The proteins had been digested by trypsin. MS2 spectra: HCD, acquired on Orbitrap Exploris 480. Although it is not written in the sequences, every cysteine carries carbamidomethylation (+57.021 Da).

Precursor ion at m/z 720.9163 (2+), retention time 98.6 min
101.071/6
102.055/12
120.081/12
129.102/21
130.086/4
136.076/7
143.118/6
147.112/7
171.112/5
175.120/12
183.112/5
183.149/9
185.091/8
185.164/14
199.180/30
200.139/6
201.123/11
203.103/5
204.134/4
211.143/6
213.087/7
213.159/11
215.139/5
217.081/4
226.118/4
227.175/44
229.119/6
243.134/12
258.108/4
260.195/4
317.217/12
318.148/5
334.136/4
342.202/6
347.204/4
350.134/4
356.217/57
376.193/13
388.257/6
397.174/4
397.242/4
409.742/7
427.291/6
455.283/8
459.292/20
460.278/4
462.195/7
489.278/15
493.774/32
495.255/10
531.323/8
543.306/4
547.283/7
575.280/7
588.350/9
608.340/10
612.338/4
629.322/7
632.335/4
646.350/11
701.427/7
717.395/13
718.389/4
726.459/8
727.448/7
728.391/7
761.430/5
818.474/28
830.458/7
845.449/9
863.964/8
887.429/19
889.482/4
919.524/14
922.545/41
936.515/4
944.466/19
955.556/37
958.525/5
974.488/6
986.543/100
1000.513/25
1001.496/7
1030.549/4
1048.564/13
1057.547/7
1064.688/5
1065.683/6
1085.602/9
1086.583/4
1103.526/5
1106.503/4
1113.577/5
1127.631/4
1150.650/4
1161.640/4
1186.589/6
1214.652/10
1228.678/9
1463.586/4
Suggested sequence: LLEVPQGM[+15.9949]GVILR (0.99)
Elemental formula: C64H113N17O18S | Explained intensity: 36% | Backbone bonds with an ion: 6 of 12 | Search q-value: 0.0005 | Neutral mass: 1439.818 Da | Order taken from the database: G7-L12
Peaks accounted for:
Q immonium	101.071
E immonium	102.055
y(1)	175.120
a(2)	199.180
b(2)	227.175
internal LEV	342.202
b(3)	356.217
a(4)	427.291
b(4)	455.283
y(9)(2+)	493.774
y(10)(2+)	543.306
y(7)	761.430
y(8)	889.482
y(9)-CH4SO	922.545
y(9)	986.543
y(10)	1085.602
y(11)-CH4SO	1150.650
y(11)	1214.652
Another precursor seems to contribute: GLM[+15.9949]AKPSGEIIETPIISNFK, charge 3, m/z 721.06; its peaks: y(1) 147.112, b(2) 171.112, b(3) 318.148, y(4) 495.255, y(5) 608.340, y(7) 818.474, b(9) 887.429, y(8) 919.524, b(10) 1000.513, y(9) 1048.564, y(10) 1161.640